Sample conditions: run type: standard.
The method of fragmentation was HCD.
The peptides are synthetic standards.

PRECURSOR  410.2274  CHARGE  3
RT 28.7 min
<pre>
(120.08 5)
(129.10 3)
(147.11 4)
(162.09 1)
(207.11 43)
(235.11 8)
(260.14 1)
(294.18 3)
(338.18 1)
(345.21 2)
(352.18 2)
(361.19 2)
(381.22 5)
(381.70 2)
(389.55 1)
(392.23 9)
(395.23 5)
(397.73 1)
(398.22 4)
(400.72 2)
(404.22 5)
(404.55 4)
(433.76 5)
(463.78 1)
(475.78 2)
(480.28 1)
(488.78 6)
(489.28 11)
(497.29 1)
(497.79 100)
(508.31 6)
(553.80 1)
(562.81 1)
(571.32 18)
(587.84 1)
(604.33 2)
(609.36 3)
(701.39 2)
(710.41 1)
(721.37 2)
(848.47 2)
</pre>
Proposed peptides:
1. SFQRTTLTFK - 99%
Theoretical neutral mass: 1227.6612 Da
Error: -0.7 ppm
Explained intensity: 87%
Backbone bonds with an ion: 9 of 9
Order not shown by the fragments: none
Fragment ions: 120.08 is immonium F, 129.10 is y1-H2O, 147.11 is y1, 207.11 is a2, 235.11 is b2, 260.14 is b4++, 294.18 is y2, 352.18 is b6-H2O++, 361.19 is b6++, 381.22 is y9+++, 395.23 is y3, 404.22 is precursor-H2O+++, 404.55 is precursor-NH3+++, 433.76 is y7++, 488.78 is y8-H2O++, 489.28 is y8-NH3++, 497.79 is y8++, 508.31 is y4, 562.81 is y9-NH3++, 571.32 is y9++, 609.36 is y5, 710.41 is y6, 721.37 is b6